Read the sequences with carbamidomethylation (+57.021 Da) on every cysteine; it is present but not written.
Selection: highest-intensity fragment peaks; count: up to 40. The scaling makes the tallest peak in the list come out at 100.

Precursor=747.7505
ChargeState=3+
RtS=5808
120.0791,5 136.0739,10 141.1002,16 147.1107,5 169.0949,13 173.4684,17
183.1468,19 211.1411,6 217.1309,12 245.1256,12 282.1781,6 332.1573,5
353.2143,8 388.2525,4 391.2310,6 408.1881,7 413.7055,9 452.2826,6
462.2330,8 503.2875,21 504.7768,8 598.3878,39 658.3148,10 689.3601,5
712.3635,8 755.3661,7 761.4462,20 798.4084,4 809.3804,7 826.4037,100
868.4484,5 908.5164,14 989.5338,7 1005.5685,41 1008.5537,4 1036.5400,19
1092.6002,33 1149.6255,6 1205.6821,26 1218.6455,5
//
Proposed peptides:
1. APPPVSYNPILSPFYPLAAVK | 0.99
PTMs: none | Molecular formula: C110H165N23O27 | Calculated monoisotopic mass: 2240.2245 Da | Intensity explained: 88% | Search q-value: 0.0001 | Neutral mass: 2240.230 Da
Matched peaks: F immonium at 120.0791 | Y immonium at 136.0739 | a2+ at 141.1002 | y1+ at 147.1107 | b2+ at 169.0949 | int(PI-CO) at 183.1468 | int(PI) at 211.1411 | int(PF-CO) at 217.1309 | int(PF) at 245.1256 | int(PLA) at 282.1781 | int(SPF) at 332.1573 | int(PLAA) at 353.2143 | y4+ at 388.2525 | int(PPPV) at 391.2310 | int(PFY) at 408.1881 | int(PLAAV) at 452.2826 | y9++ at 503.2875 | y6+ at 598.3878 | int(PPVSYN) at 658.3148 | int(PFYPLA) at 689.3601 | b7+ at 712.3635 | y7+ at 761.4462 | a8+ at 798.4084 | b8-NH3+ at 809.3804 | b8+ at 826.4037 | y8+ at 908.5164 | y9+ at 1005.5685 | b10+ at 1036.5400 | y10+ at 1092.6002 | b11+ at 1149.6255 | y11+ at 1205.6821 | b12-H2O+ at 1218.6455

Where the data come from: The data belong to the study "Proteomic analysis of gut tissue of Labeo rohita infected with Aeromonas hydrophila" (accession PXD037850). Source organism: Labeo rohita. Sample details: material: intestine tissue; treatment: vehicle (PBS injection); time: 48 hours post infection. The peptides result from digestion with trypsin. The mass spectrometer used was Orbitrap Fusion, with HCD as the fragmentation method.